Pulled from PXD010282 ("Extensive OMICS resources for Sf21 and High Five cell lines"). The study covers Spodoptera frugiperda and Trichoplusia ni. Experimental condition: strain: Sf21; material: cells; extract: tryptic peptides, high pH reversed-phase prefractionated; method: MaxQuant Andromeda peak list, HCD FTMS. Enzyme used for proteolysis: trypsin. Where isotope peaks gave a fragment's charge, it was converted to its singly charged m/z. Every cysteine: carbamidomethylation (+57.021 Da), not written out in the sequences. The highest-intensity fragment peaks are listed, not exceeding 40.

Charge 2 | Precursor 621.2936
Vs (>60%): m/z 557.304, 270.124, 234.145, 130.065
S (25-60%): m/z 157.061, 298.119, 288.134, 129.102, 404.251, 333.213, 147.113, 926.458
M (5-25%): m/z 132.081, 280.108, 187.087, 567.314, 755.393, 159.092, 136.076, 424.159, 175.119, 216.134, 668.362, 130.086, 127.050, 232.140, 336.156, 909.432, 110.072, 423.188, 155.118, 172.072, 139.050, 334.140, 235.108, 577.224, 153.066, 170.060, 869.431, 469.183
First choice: EWGNSTYAVSK
Reliability: 0.99
Error: +0.2 ppm
Bonds covered: 9 of 10
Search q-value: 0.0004
Peak labels:
| m/z | ion |
|---|---|
| 129.102 | y1-H2O |
| 130.086 | y1-NH3 |
| 136.076 | immonium Y |
| 147.113 | y1 |
| 159.092 | immonium W |
| 172.072 | int GN |
| 216.134 | y2-H2O |
| 234.145 | y2 |
| 235.108 | int YA |
| 288.134 | a2 |
| 298.119 | b2-H2O |
| 333.213 | y3 |
| 336.156 | int TYA |
| 404.251 | y4 |
| 423.188 | int STYA |
| 469.183 | b4-H2O |
| 567.314 | y5 |
| 668.362 | y6 |
| 755.393 | y7 |
| 869.431 | y8 |
| 909.432 | y9-NH3 |
| 926.458 | y9 |